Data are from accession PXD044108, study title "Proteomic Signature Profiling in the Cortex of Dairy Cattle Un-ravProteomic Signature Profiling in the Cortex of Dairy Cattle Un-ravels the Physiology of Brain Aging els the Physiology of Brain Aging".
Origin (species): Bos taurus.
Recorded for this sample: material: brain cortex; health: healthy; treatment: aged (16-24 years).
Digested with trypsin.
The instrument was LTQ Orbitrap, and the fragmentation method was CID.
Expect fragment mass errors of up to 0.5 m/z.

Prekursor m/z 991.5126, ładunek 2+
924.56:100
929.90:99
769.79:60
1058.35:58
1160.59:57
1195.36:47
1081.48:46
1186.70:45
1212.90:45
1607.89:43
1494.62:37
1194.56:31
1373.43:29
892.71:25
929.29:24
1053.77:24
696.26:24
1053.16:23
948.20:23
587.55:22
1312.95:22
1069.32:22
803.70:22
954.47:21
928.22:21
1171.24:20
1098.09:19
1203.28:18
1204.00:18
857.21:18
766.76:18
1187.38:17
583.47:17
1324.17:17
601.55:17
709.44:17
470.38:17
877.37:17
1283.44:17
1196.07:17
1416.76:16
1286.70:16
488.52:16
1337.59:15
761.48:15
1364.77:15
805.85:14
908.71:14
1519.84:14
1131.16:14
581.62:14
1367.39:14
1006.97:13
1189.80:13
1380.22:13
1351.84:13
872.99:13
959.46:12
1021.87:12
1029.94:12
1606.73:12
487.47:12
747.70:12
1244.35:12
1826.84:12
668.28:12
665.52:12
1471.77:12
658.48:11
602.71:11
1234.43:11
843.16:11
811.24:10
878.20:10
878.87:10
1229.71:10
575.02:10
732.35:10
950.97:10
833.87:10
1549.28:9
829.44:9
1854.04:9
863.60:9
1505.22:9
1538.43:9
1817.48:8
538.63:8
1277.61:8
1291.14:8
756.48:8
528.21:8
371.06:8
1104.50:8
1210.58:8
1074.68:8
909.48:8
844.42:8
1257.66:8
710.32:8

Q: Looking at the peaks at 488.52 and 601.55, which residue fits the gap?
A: The residue matching the gap of 113.03 is leucine or isoleucine (L/I), residue mass 113.08.

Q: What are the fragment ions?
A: y4 (488.52); y5 +L (601.55); y7 +PA (769.79); y9 +EC(+57.02) (1058.35); y11 +DI (1286.70); y15 2+ (843.16); y16 2+ +V (892.71); b7 (696.26); b8 +D (811.24); b9 +I (924.56); b14 (1494.62); b15 +L (1607.89); y4-H2O (470.38); a7 (668.28); y5-H2O or b6 (583.47)

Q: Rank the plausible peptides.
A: (-17.03)-QSVIGDIDIEC(+57.02)PALLDLK - near certain

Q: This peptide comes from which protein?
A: Acyl-CoA-binding domain-containing protein 7 (ACBD7, Q3SZF0), residues 35 to 52.

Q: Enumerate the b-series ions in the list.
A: b7, b8, b9, b14 and b15.

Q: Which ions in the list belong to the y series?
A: y4, y5, y7, y9, y11, y15 and y16.